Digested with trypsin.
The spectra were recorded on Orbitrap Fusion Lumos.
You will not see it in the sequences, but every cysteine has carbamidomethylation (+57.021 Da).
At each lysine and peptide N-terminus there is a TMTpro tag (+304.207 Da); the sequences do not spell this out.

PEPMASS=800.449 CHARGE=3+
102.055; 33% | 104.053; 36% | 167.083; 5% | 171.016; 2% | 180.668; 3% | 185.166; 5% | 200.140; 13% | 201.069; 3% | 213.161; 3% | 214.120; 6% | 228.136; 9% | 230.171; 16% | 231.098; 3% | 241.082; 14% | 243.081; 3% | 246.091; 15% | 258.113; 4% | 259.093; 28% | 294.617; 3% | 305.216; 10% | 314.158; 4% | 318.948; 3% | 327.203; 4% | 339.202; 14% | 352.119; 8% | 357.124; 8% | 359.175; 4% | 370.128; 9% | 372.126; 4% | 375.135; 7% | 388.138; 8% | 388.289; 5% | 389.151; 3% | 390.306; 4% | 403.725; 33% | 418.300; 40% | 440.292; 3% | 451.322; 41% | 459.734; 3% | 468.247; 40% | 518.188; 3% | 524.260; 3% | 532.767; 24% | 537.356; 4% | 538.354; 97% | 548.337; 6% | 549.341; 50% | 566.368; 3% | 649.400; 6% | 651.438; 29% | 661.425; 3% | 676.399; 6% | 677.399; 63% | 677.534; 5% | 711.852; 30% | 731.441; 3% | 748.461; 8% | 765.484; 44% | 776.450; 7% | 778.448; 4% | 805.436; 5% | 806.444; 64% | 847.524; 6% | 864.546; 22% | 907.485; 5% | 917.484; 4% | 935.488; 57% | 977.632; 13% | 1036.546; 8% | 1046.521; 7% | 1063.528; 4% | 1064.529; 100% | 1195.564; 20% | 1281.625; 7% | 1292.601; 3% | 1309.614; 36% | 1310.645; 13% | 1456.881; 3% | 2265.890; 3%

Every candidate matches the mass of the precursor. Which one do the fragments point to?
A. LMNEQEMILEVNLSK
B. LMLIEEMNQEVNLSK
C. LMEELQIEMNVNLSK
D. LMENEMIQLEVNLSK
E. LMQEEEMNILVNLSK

LMQEEEMNILVNLSK, labeled E.

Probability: 99%
Fragment ions:
ion	m/z
Imm-E	102.055
Imm-M	104.053
int LV-CO	185.166
int NI-CO	200.140
int LV	213.161
int VN	214.120
int NI	228.136
int EE-CO	231.098
int EE-H2O	241.082
int MN	246.091
int EE	259.093
tag ion	305.216
int LVN	327.203
int EMN-H2O	357.124
int MNI	359.175
int EEE-H2O	370.128
int EMN	375.135
int EEE	388.138
int MQE	389.151
a1	390.306
b1	418.300
int NILV	440.292
y1	451.322
y7-NH3++	537.356
y2	538.354
b2	549.341
a3	649.400
y3	651.438
b3	677.399
y4-NH3	748.461
y4	765.484
a4	778.448
b4	806.444
y5-NH3	847.524
y5	864.546
a5	907.485
b5-H2O	917.484
b5	935.488
y6	977.632
b6-H2O	1046.521
b6	1064.529
b7	1195.564
a8	1281.625
b8	1309.614